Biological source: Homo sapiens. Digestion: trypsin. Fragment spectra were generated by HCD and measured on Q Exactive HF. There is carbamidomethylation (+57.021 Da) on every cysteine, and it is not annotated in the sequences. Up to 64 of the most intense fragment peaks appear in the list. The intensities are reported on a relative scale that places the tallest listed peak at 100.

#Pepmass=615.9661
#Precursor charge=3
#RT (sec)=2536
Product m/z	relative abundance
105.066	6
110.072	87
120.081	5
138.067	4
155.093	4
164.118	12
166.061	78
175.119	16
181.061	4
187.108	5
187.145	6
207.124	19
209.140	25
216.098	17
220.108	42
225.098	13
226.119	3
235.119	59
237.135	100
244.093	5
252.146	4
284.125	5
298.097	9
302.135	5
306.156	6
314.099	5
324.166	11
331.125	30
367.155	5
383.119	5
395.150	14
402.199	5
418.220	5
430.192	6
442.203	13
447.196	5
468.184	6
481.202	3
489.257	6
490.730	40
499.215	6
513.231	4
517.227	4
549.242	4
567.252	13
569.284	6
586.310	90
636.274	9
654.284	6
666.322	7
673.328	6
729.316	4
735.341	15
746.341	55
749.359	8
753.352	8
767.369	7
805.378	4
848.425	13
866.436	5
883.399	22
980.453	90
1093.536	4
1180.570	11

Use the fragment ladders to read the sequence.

The uncharged mass of the precursor at m/z 615.9661 (3+) is 1844.876 Da.

Take water plus a proton (19.018) as the start and read the y series from the C-terminus:
y1 175.119: +156.101 = R
y3 418.220: +243.101 = a gap that fits D + Q, or E + N, or G + W (order open)
y4 489.257: +71.037 = A
y5 586.310: +97.053 = P
y6 746.341: +160.031 = C(+57.02)
y7 883.399: +137.058 = H
y8 980.453: +97.054 = P
y9 1093.536: +113.083 = L/I
y10 1180.570: +87.034 = S
What remains between the final y ion and the whole peptide (MH+)? 665.31 = unidentified residues

b ions: N-terminus first, starting mass one proton (1.007):
b2 237.135: +236.128 = a gap that fits H + V (order open)
b3 324.166: +87.031 = S
b5 567.252: +243.086 = a gap that fits D + Q, or E + N, or G + W (order open)
b6 666.322: +99.070 = V
b7 753.352: +87.030 = S
b8 866.436: +113.084 = L/I

These steps get as far as {236.128}S{243.086}VSLPHCPA{243.101}R, leaving the gaps open. L = Leu or Ile.

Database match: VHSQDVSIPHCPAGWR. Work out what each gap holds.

236.128: VH, 236.127 by calculation
243.086: QD, 243.086 by calculation
243.101: GW, 243.101 by calculation
The whole peptide comes to 1844.874 Da, against 1844.876 measured.

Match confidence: 0.99
Ions assigned:
- 110.072: imm H
- 175.119: y1
- 187.108: internal VS
- 207.124: internal PH-CO
- 209.140: a2
- 216.098: internal SQ
- 225.098: internal HS
- 226.119: internal PAG
- 235.119: internal PH
- 237.135: b2
- 244.093: internal QD
- 284.125: internal DVS-H2O
- 298.097: internal HC
- 302.135: internal DVS
- 306.156: b3-H2O
- 324.166: b3
- 331.125: internal SQD
- 395.150: internal PHC
- 418.220: y3
- 430.192: internal SQDV
- 442.203: y7++
- 468.184: internal HSQD
- 489.257: y4
- 490.730: y8++
- 549.242: b5-H2O
- 567.252: b5
- 569.284: y5-NH3
- 586.310: y5
- 666.322: b6
- 729.316: y6-NH3
- 735.341: b7-H2O
- 746.341: y6
- 753.352: b7
- 805.378: y14++
- 848.425: b8-H2O
- 866.436: b8
- 883.399: y7
- 980.453: y8
- 1093.536: y9
- 1180.570: y10